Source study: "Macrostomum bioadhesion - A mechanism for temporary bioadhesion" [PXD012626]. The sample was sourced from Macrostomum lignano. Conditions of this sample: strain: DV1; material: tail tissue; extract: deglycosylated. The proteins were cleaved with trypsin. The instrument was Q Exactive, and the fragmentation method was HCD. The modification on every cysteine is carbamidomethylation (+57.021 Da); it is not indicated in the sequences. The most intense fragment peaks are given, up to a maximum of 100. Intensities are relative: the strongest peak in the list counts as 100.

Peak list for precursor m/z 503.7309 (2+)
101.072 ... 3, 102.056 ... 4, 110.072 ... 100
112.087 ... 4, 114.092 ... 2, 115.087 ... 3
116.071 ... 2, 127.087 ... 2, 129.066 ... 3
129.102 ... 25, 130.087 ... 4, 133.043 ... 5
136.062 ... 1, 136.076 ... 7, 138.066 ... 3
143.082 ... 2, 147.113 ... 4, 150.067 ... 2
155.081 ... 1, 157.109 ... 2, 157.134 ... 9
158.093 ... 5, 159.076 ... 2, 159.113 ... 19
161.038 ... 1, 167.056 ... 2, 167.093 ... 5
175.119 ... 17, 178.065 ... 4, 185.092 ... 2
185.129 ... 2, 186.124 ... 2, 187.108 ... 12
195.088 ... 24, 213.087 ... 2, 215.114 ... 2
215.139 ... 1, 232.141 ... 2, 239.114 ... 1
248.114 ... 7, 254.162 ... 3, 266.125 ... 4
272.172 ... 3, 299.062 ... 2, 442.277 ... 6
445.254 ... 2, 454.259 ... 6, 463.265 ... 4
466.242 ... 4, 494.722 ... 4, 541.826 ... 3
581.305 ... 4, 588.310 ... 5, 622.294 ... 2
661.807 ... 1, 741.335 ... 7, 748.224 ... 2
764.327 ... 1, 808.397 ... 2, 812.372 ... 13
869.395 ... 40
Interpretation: HGACSYVGR
Estimated confidence: 0.99
Chemical formula: C41H63N15O13S | Calculated mass: 1005.4450 Da | Mass error: +2.2 ppm | Bond coverage: 6 of 8 | Measured neutral mass: 1005.447 Da
Identified fragments: 175.119 is y1, 232.141 is y2, 581.305 is y5, 741.335 is y6, 812.372 is y7, 869.395 is y8, 195.088 is b2, 266.125 is b3, 157.109 is y1-H2O, 158.093 is y1-NH3, 215.114 is y2-NH3, 248.114 is b3-H2O, 167.093 is a2, 494.722 is p-H2O 2+, 101.072 is GA-CO internal, 129.066 is GA internal, 110.072 is imm(H), 112.087 is imm(R-NH3), 133.043 is imm(C(cam)), 136.076 is imm(Y)